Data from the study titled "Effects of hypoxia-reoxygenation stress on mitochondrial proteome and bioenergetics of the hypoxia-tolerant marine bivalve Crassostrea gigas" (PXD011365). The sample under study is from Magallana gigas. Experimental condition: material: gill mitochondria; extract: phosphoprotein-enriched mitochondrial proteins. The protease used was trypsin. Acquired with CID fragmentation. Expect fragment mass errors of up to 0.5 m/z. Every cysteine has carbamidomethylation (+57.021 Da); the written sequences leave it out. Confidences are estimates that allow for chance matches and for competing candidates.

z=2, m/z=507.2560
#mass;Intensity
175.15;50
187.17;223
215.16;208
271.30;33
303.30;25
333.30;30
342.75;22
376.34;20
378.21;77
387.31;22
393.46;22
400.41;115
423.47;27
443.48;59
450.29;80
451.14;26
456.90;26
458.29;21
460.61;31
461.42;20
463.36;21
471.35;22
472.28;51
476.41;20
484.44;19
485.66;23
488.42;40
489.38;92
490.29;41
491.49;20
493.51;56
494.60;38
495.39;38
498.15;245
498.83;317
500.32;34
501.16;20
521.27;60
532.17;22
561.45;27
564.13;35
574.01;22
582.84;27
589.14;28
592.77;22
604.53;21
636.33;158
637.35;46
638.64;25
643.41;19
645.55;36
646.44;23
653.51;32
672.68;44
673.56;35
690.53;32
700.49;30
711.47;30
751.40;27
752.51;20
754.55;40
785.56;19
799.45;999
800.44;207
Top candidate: TLYDAFQR (0.99)
Mods: none
Formula: C46H68N12O14
Calculated monoisotopic mass: 1012.4978 Da
Precursor error: -0.3 ppm
Intensity explained: 59%
Cleavages seen: 6 of 7
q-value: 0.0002
Protein: Long-chain-fatty-acid--CoA ligase (A0A8W8LNN9)
Position in protein: 76-83
Protein's organism: Magallana gigas
Precursor neutral mass: 1012.497 Da
Stretches of unproven order: T1-L2
Peaks accounted for: 175.15 y1 | 303.30 y2 | 450.29 y3 | 521.27 y4 | 636.33 y5 | 799.45 y6 | 400.41 y6^2 | 215.16 b2 | 378.21 b3 | 711.47 b6 | 187.17 a2 | 498.15 p-H2O^2 | 451.14 y3 13C | 637.35 y5 13C | 800.44 y6 13C